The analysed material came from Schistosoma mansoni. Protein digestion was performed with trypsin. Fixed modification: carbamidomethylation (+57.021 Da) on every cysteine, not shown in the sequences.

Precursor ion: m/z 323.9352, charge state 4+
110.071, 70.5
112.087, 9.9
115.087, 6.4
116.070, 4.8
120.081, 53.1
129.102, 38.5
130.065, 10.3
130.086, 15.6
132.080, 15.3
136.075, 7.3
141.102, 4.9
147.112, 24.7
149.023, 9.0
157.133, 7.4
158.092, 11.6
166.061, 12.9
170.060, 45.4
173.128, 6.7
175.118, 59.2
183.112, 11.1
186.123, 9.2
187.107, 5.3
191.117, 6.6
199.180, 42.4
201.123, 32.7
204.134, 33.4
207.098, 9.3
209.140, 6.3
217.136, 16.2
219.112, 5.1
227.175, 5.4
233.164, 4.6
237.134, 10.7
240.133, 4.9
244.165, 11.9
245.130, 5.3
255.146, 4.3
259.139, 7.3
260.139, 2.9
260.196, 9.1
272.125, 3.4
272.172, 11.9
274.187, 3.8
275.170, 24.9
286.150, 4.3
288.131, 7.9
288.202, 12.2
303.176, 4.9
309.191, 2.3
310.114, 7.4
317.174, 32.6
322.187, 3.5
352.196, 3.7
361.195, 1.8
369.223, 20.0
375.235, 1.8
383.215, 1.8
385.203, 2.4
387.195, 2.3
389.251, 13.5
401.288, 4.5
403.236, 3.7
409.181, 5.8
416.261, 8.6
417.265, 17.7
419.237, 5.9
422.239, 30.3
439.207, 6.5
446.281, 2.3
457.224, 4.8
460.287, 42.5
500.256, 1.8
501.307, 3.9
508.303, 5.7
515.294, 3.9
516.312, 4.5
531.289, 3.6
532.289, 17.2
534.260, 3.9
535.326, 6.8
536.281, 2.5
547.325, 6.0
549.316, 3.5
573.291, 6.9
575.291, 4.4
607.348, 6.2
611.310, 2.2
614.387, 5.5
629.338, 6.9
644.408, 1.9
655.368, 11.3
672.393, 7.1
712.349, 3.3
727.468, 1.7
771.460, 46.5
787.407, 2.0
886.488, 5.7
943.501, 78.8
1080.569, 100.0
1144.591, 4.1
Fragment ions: y1+ 175.12, y2+ 272.17, y3+ 369.22, y5+ 672.39, y6+ 771.46, y7+ 886.49, y8+ 943.50, y9+ 1080.57, y1-NH3+ 158.09, y2-NH3+ 255.15, y3-NH3+ 352.20, y4-NH3+ 508.30, y5-NH3+ 655.37, internal GDV 272.13, internal HGD 310.11, internal VHGD 409.18, imm H 110.07, imm R-NH3 112.09, imm F 120.08
Match: LVHGDVFRPPR
Match probability: 99%
Formula: C59H93N19O14
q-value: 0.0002
Observed mass: 1291.712 Da